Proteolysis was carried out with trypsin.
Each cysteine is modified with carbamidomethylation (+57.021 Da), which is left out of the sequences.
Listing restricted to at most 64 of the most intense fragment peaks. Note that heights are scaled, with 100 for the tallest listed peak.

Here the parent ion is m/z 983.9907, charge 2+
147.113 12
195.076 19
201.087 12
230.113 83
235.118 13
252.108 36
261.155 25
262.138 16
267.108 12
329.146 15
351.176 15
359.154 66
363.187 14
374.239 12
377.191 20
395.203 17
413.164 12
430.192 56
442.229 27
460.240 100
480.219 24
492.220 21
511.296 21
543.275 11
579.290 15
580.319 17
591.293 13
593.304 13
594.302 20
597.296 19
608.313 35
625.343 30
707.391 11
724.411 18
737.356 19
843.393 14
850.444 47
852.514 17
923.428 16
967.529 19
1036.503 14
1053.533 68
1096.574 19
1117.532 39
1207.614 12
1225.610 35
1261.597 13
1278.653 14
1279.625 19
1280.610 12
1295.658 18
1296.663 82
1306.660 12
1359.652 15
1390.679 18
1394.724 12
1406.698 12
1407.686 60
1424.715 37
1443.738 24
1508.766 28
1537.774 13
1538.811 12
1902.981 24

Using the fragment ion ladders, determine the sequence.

Converting the precursor at m/z 983.9907 (2+) to neutral mass gives 1965.967 Da.

For the y series, read from the C-terminus and start from water plus a proton (19.018):
y1 147.113: +128.095 = K
y2 261.155: +114.042 = N
y3 374.239: +113.084 = L/I
y4 511.296: +137.057 = H
y5 625.343: +114.047 = N
y6 724.411: +99.068 = V
y8 967.529: +243.118 = maybe D + K, or G + W, or R + S; order not shown
y9 1096.574: +129.045 = E
y10 1225.610: +129.036 = E
y11 1296.663: +71.053 = A
y12 1424.715: +128.052 = Q
From the final y ion to the full peptide (MH+): 542.26 = a stretch that the mass alone does not identify

Take a proton (1.007) as the start and read the b series from the N-terminus:
b2 230.113: +229.106 = maybe Q + T; order not shown
b3 359.154: +129.041 = E
b4 430.192: +71.038 = A
b5 543.275: +113.083 = L/I

Putting the steps together: <gap 229.106>EALQAEE<gap 243.118>VNHLNK. This is not a full sequence. Read L as L or I.

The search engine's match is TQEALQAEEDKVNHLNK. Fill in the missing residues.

Gap 229.106 -> TQ (229.106)
Gap 243.118 -> DK (243.122)
Its calculated mass is 1965.976 Da, and the precursor gives 1965.967.

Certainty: very strong, 99%
Assignments:
147.113: y1+
201.087: int(EA)
230.113: b2+
252.108: int(NH)
261.155: y2+
329.146: int(QEA)
351.176: int(VNH)
359.154: b3+
374.239: y3+
413.164: b4-NH3+
430.192: b4+
442.229: int(QEAL)
511.296: y4+
543.275: b5+
608.313: y5-NH3+
625.343: y5+
724.411: y6+
967.529: y8+
1096.574: y9+
1207.614: y10-H2O+
1225.610: y10+
1278.653: y11-H2O+
1279.625: y11-NH3+
1296.663: y11+
1406.698: y12-H2O+
1407.686: y12-NH3+
1424.715: y12+
1537.774: y13+